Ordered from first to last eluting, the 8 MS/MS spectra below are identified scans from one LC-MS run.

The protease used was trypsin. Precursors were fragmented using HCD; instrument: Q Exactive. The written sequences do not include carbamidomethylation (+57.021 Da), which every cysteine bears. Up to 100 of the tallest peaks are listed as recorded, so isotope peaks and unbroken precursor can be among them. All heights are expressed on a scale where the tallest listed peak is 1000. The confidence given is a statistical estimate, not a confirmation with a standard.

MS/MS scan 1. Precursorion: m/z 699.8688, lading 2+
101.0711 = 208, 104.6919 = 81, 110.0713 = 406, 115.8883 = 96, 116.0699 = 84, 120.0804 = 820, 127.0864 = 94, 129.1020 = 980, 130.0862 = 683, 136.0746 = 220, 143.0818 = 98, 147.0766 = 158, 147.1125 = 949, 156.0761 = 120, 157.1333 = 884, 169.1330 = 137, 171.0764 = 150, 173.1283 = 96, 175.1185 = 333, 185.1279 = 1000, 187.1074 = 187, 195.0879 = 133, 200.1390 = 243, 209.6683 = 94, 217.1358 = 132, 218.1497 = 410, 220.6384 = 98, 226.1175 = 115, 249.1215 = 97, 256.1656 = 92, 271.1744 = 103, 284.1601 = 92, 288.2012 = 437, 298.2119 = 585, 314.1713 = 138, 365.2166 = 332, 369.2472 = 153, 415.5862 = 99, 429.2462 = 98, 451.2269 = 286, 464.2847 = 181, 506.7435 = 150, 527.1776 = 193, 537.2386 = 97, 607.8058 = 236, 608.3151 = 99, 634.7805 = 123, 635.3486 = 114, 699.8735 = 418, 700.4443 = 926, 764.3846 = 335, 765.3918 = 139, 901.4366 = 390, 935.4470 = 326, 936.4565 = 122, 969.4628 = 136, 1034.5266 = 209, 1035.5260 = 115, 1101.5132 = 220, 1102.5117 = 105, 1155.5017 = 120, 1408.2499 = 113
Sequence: ALLAEHGNEVFAK
Confidence in the match: near certain, 99%
Competing matches: none
PTMs: none | Elemental formula: C63H99N17O19 | Observed mass: 1397.723 Da
Explained peaks: 110.07 = imm H, 120.08 = imm F, 129.10 = y1-H2O, 130.09 = y1-NH3, 147.11 = y1, 157.13 = a2, 185.13 = b2, 195.09 = int(HG), 200.14 = y2-H2O, 218.15 = y2, 298.21 = b3, 314.17 = int(LAE), 365.22 = y3, 369.25 = b4, 451.23 = y8²⁺, 464.28 = y4, 506.74 = y9-H2O²⁺, 607.81 = y11²⁺, 635.35 = b6, 699.87 = p²⁺, 764.38 = y7, 765.39 = y7+i, 901.44 = y8, 935.45 = b9, 936.46 = b9+i, 1034.53 = b10, 1035.53 = b10+i, 1101.51 = y10, 1102.51 = y10+i

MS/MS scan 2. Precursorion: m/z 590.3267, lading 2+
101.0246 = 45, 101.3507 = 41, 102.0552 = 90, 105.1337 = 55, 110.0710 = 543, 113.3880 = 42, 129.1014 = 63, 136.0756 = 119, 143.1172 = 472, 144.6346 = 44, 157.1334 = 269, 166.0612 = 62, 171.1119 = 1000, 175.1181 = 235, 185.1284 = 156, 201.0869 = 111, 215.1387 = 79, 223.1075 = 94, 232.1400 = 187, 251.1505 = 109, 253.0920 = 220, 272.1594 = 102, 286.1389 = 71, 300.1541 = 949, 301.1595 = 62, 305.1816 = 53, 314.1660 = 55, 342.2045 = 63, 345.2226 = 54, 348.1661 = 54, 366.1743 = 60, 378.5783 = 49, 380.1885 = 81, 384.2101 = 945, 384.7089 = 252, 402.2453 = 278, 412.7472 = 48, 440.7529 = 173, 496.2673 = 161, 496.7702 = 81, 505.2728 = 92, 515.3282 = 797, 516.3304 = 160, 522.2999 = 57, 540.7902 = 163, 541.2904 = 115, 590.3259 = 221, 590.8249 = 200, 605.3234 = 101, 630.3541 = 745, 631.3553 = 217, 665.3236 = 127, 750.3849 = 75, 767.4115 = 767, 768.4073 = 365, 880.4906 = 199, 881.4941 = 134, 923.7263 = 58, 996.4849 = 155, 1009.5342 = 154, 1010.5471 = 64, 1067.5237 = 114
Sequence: VAEIHDLGIGR
Confidence in the match: near certain, 99%
Competing matches: none
PTMs: none | Elemental formula: C51H86N16O16 | Observed mass: 1178.639 Da
Explained peaks: 102.06 = imm E, 110.07 = imm H, 143.12 = a2, 171.11 = b2, 175.12 = y1, 201.09 = int(AE), 232.14 = y2, 251.15 = int(IH), 253.09 = int(HD), 272.16 = a3, 286.14 = int(DLG), 300.15 = b3, 301.16 = b3+i, 345.22 = y3, 366.17 = int(IHD), 380.19 = int(EIH), 384.21 = y7²⁺, 384.71 = y7²⁺+i, 402.25 = y4, 440.75 = y8²⁺, 496.27 = y9-H2O²⁺, 496.77 = y9-H2O²⁺+i, 505.27 = y9²⁺, 515.33 = y5, 516.33 = y5+i, 540.79 = y10²⁺, 541.29 = y10²⁺+i, 590.33 = p²⁺, 590.82 = p²⁺+i, 630.35 = y6, 631.36 = y6+i, 665.32 = b6, 750.38 = y7-NH3, 767.41 = y7, 880.49 = y8, 881.49 = y8+i, 1009.53 = y9

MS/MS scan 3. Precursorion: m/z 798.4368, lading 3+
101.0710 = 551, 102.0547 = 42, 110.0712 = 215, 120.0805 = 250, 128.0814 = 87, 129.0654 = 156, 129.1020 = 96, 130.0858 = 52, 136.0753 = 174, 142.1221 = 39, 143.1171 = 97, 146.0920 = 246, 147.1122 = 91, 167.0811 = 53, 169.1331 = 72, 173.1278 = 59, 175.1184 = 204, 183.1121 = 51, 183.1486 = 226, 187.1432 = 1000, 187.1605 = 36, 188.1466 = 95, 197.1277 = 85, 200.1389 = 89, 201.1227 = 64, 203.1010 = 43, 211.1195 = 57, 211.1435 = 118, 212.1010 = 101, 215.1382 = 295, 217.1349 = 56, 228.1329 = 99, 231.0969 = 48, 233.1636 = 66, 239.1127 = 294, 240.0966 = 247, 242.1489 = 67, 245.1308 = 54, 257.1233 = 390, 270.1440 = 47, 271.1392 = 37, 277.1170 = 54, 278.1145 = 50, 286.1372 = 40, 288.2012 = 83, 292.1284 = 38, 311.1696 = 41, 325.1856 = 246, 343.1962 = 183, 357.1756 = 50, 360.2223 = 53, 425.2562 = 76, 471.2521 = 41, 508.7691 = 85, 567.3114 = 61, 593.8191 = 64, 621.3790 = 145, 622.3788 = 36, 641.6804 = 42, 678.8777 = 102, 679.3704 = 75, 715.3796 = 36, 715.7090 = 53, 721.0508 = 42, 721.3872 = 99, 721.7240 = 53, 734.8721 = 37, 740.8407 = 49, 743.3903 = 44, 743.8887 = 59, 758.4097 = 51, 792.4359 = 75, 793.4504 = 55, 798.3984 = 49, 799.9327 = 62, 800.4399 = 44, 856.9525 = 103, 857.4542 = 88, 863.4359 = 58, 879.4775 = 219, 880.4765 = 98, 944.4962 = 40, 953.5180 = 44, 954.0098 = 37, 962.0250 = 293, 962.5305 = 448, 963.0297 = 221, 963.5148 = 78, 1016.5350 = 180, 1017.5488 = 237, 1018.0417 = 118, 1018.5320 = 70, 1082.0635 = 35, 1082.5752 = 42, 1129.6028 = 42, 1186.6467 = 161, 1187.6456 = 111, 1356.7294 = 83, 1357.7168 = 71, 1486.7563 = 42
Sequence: TIQQPINLEGIGLHSGNPVHLR
Confidence in the match: near certain, 99%
Competing matches: none
PTMs: none | Elemental formula: C105H173N33O31 | Observed mass: 2392.289 Da
Explained peaks: 101.07 = imm Q, 102.05 = imm E, 110.07 = imm H, 175.12 = y1, 183.15 = int(PI-CO), 187.14 = a2, 188.15 = a2+i, 197.13 = b2-H2O, 200.14 = int(IN-CO), 211.14 = int(PI), 212.10 = int(NP), 215.14 = b2, 228.13 = int(IN), 242.15 = int(IQ), 257.12 = int(QQ), 288.20 = y2, 311.17 = int(NPV), 325.19 = b3-H2O, 343.20 = b3, 357.18 = int(NLE), 425.26 = y3, 471.25 = b4, 508.77 = y9²⁺, 567.31 = int(PINLE), 593.82 = y11²⁺, 621.38 = y5, 622.38 = y5+i, 678.88 = y13²⁺, 734.87 = y14-NH3²⁺, 743.39 = y14²⁺, 743.89 = y14²⁺+i, 792.44 = y7, 856.95 = y16²⁺, 857.45 = y16²⁺+i, 879.48 = y8, 880.48 = y8+i, 953.52 = y18-NH3²⁺, 962.03 = y18²⁺, 962.53 = y18²⁺+i, 963.03 = y18²⁺+2i, 1016.54 = y9, 1017.55 = y19-NH3²⁺, 1018.04 = y19-NH3²⁺+i, 1129.60 = y10, 1186.65 = y11, 1187.65 = y11+i, 1356.73 = y13

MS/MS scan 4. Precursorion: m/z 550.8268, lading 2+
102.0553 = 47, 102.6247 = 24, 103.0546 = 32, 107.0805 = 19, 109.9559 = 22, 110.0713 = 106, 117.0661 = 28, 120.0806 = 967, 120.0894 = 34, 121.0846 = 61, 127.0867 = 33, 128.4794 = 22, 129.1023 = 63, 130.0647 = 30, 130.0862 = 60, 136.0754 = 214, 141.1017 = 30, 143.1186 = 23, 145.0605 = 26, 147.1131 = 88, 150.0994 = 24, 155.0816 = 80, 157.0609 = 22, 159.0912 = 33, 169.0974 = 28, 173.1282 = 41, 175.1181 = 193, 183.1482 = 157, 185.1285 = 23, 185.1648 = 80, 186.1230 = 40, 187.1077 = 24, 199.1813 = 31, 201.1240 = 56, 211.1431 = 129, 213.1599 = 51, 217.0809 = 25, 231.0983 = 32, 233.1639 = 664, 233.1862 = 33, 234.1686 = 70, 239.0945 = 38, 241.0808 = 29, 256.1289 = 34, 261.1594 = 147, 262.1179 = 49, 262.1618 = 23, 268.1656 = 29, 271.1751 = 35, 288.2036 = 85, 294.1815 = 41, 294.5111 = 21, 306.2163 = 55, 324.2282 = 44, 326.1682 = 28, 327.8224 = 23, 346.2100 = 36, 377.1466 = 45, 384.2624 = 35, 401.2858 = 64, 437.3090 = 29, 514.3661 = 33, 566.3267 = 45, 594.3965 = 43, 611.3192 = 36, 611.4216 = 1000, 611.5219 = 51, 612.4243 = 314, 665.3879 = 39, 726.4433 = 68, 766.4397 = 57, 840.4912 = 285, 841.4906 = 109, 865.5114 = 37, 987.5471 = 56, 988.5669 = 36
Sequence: LFNDPLLIR
Confidence in the match: near certain, 99%
Competing matches: none
PTMs: none | Elemental formula: C52H85N13O13 | Observed mass: 1099.639 Da
Explained peaks: 120.08 = imm F, 121.08 = imm F+i, 175.12 = y1, 183.15 = int(PL-CO), 211.14 = int(PL), 233.16 = a2, 234.17 = a2+i, 261.16 = b2, 262.12 = int(FN), 262.16 = b2+i, 271.18 = y2-NH3, 288.20 = y2, 306.22 = y5²⁺, 324.23 = int(PLL), 326.17 = int(DPL), 377.15 = int(FND), 384.26 = y3-NH3, 401.29 = y3, 437.31 = int(PLLI), 514.37 = y4, 594.40 = y5-NH3, 611.42 = y5, 612.42 = y5+i, 726.44 = y6, 840.49 = y7, 841.49 = y7+i, 987.55 = y8

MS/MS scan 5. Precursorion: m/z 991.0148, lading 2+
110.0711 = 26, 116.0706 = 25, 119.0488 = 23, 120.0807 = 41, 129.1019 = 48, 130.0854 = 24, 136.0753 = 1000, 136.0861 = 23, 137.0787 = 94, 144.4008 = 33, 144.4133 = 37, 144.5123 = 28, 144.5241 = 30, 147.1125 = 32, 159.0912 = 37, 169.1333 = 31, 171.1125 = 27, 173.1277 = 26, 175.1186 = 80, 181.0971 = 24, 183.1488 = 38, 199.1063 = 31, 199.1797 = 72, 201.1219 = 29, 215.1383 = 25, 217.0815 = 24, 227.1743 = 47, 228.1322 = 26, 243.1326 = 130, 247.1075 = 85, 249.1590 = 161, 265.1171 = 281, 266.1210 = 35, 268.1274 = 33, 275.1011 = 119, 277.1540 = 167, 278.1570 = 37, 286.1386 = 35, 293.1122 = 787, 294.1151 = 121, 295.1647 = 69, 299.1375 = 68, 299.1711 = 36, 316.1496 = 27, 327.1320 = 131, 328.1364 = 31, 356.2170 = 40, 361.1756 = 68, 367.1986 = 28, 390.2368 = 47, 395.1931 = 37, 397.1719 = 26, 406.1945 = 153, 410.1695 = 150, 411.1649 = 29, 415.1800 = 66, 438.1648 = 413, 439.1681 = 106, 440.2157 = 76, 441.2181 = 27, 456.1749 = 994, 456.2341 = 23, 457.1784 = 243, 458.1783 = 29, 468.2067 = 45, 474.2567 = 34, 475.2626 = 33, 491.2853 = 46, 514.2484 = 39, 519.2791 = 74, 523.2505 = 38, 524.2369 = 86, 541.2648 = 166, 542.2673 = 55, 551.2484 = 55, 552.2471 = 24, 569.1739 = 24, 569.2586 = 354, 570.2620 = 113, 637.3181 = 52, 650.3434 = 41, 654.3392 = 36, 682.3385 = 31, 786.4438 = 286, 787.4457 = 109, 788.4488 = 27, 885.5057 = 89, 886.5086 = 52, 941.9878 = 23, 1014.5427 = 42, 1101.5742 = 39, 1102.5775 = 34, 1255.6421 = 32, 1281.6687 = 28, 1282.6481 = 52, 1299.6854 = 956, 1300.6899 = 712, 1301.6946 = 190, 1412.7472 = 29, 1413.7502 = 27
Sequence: EYYLIPTSEVPLTNSVR
Confidence in the match: near certain, 99%
Competing matches: none
PTMs: none | Elemental formula: C90H141N21O29 | Observed mass: 1980.015 Da
Explained peaks: 136.08 = imm Y, 137.08 = imm Y+i, 171.11 = int(PT-CO), 175.12 = y1, 181.10 = int(PT-H2O), 199.11 = int(PT), 199.18 = int(LI-CO), 215.14 = int(LT), 217.08 = int(SE), 227.17 = int(LI), 249.16 = int(YL-CO), 265.12 = a2, 266.12 = a2+i, 268.13 = int(PTS-H2O), 275.10 = b2-H2O, 277.15 = int(YL), 278.16 = int(YL)+i, 286.14 = int(PTS), 293.11 = b2, 294.12 = b2+i, 299.14 = int(YY-CO), 316.15 = int(SEV), 327.13 = int(YY), 328.14 = int(YY)+i, 390.24 = int(YLI), 415.18 = int(PTSE), 438.16 = b3-H2O, 439.17 = b3-H2O+i, 440.22 = int(YYL), 441.22 = int(YYL)+i, 456.17 = b3, 457.18 = b3+i, 458.18 = b3+2i, 514.25 = int(PTSEV), 541.26 = a4, 542.27 = a4+i, 551.25 = b4-H2O, 552.25 = b4-H2O+i, 569.26 = b4, 570.26 = b4+i, 650.34 = y12²⁺, 654.34 = a5, 682.34 = b5, 786.44 = y7, 787.45 = y7+i, 788.45 = y7+2i, 885.51 = y8, 886.51 = y8+i, 1014.54 = y9, 1101.57 = y10, 1102.58 = y10+i, 1281.67 = y12-H2O, 1282.65 = y12-NH3, 1299.69 = y12, 1300.69 = y12+i, 1301.69 = y12+2i, 1412.75 = y13, 1413.75 = y13+i

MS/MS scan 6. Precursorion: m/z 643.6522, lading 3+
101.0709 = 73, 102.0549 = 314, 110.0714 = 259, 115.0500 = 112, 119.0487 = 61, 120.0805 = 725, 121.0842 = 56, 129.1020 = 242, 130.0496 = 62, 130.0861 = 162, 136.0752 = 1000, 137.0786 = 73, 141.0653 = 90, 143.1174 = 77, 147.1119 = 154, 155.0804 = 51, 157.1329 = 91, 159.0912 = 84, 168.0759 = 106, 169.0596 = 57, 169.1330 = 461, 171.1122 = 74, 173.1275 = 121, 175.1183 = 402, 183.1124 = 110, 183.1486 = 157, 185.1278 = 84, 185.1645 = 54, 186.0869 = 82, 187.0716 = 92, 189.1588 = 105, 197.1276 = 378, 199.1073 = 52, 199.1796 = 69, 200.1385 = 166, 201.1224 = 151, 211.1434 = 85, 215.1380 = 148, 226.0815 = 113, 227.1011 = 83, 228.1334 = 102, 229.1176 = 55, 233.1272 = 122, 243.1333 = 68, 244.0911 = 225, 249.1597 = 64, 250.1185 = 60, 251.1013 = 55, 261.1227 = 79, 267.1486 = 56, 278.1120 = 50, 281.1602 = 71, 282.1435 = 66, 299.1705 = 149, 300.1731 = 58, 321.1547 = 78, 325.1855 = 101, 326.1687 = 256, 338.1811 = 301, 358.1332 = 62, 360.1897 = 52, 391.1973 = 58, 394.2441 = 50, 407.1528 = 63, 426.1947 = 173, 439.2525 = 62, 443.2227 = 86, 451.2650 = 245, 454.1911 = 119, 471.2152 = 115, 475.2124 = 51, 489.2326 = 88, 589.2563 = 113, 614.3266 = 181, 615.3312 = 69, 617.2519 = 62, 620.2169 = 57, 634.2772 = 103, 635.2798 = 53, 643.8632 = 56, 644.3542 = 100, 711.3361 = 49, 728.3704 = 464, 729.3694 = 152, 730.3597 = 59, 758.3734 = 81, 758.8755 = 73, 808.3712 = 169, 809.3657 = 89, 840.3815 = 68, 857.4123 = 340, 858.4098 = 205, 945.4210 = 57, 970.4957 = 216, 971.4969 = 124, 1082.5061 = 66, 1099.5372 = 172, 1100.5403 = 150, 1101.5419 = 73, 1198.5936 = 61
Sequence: GGENIYPVEIENYLYR
Confidence in the match: near certain, 99%
Competing matches: none
PTMs: none | Elemental formula: C88H129N21O28 | Observed mass: 1927.935 Da
Explained peaks: 102.05 = imm E, 115.05 = b2, 136.08 = imm Y, 137.08 = imm Y+i, 175.12 = y1, 226.08 = b3-H2O, 244.09 = b3, 321.15 = y2-NH3, 326.17 = int(PVE), 338.18 = y2, 358.13 = b4, 360.19 = int(YPV), 391.20 = int(NIY), 407.15 = int(ENY), 439.25 = int(PVEI), 443.22 = a5, 451.27 = y3, 454.19 = b5-NH3, 471.22 = b5, 489.23 = int(YPVE), 614.33 = y4, 615.33 = y4+i, 617.25 = b6-NH3, 634.28 = b6, 635.28 = b6+i, 711.34 = y5-NH3, 728.37 = y5, 729.37 = y5+i, 840.38 = y6-NH3, 857.41 = y6, 858.41 = y6+i, 970.50 = y7, 971.50 = y7+i, 1082.51 = y8-NH3, 1099.54 = y8, 1100.54 = y8+i, 1101.54 = y8+2i

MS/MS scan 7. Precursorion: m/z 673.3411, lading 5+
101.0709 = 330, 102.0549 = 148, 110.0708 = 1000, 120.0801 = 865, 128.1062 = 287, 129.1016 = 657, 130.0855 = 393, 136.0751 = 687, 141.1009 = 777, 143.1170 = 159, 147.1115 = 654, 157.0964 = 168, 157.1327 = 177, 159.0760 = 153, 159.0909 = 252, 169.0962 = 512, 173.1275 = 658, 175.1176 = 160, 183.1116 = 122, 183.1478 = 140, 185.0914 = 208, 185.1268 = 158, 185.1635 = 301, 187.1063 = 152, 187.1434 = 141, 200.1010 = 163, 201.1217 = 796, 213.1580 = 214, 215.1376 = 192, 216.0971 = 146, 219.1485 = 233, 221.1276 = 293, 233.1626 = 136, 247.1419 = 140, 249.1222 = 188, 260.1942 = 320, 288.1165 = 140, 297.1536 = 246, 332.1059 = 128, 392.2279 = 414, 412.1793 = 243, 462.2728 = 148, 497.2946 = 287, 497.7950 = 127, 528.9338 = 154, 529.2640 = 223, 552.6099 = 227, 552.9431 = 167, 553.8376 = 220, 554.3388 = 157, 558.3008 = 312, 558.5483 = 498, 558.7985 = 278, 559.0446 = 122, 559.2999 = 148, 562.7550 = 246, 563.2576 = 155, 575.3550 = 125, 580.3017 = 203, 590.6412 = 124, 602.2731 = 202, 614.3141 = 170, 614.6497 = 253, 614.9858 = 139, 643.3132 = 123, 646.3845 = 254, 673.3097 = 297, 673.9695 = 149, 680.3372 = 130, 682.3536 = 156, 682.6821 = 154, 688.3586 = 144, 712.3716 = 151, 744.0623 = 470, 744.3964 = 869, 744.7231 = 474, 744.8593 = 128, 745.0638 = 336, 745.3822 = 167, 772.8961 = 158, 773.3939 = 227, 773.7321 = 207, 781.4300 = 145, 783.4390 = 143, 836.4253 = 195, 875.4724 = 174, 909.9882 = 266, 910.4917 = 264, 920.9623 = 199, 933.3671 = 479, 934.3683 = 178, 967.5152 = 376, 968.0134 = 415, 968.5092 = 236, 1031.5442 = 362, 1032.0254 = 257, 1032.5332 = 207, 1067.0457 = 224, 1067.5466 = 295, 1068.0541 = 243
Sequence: VTGETNTDDLSPAQDAWSRPDIPLHALAMLK
Confidence in the match: near certain, 99%
Competing matches: none
PTMs: none | Elemental formula: C146H232N40O49S | Observed mass: 3361.669 Da
Explained peaks: 101.07 = imm Q, 102.05 = imm E, 110.07 = imm H, 129.10 = y1-H2O, 130.09 = y1-NH3, 147.11 = y1, 159.09 = imm W, 173.13 = a2, 183.11 = b2-H2O, 201.12 = b2, 260.19 = y2, 288.12 = int(TGE), 297.15 = int(PAQ), 332.11 = int(TDD), 392.23 = y7²⁺, 412.18 = int(PAQD), 462.27 = y4, 497.29 = y9²⁺, 497.80 = y9²⁺+i, 553.84 = y10²⁺, 554.34 = y10²⁺+i, 575.36 = y5, 602.27 = b6, 646.38 = y6, 744.06 = y20³⁺, 744.40 = y20³⁺+i, 781.43 = y14²⁺, 783.44 = y7, 909.99 = y16²⁺, 910.49 = y16²⁺+i, 933.37 = b9, 934.37 = b9+i, 967.52 = y17²⁺, 968.01 = y17²⁺+i, 968.51 = y17²⁺+2i, 1031.54 = y18²⁺, 1067.05 = y19²⁺, 1067.55 = y19²⁺+i, 1068.05 = y19²⁺+2i

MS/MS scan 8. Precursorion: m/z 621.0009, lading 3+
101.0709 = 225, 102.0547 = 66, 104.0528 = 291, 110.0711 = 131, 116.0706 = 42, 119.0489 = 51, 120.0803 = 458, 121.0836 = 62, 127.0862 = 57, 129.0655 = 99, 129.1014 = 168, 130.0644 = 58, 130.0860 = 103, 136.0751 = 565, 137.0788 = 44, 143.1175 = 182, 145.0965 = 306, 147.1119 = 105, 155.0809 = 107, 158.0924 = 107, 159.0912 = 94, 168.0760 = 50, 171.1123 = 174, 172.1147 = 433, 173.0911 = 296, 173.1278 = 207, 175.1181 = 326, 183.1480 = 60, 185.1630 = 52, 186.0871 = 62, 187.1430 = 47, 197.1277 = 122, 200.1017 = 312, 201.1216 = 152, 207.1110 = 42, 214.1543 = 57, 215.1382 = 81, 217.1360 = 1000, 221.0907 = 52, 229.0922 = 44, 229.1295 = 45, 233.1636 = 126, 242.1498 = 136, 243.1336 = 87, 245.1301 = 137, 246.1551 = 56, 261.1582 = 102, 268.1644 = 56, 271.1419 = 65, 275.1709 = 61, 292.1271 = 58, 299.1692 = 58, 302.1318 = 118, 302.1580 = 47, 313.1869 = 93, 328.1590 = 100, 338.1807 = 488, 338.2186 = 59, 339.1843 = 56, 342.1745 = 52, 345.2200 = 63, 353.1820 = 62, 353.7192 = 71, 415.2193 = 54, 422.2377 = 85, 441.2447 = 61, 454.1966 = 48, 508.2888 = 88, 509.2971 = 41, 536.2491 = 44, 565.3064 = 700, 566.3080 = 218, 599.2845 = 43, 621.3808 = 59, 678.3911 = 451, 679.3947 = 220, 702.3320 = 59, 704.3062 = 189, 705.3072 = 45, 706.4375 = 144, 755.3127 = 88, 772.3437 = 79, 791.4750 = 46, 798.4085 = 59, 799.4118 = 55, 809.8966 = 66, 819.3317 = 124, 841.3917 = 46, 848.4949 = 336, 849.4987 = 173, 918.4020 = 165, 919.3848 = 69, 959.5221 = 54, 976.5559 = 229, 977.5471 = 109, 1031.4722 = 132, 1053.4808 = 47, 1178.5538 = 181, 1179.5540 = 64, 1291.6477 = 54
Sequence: TAELENNIQGILGYVAR
Confidence in the match: near certain, 99%
Competing matches: none
PTMs: none | Elemental formula: C81H133N23O27 | Observed mass: 1859.981 Da
Explained peaks: 101.07 = imm Q, 102.05 = imm E, 136.08 = imm Y, 137.08 = imm Y+i, 145.10 = a2, 155.08 = b2-H2O, 158.09 = y1-NH3, 173.09 = b2, 175.12 = y1, 229.13 = y2-NH3, 246.16 = y2, 299.17 = int(IQG), 302.13 = b3, 342.17 = int(NNI), 345.22 = y3, 415.22 = b4, 508.29 = y4, 509.30 = y4+i, 565.31 = y5, 566.31 = y5+i, 678.39 = y6, 679.39 = y6+i, 755.31 = b7-NH3, 772.34 = b7, 791.48 = y7, 848.49 = y8, 849.50 = y8+i, 959.52 = y9-NH3, 976.56 = y9, 1053.48 = b10-NH3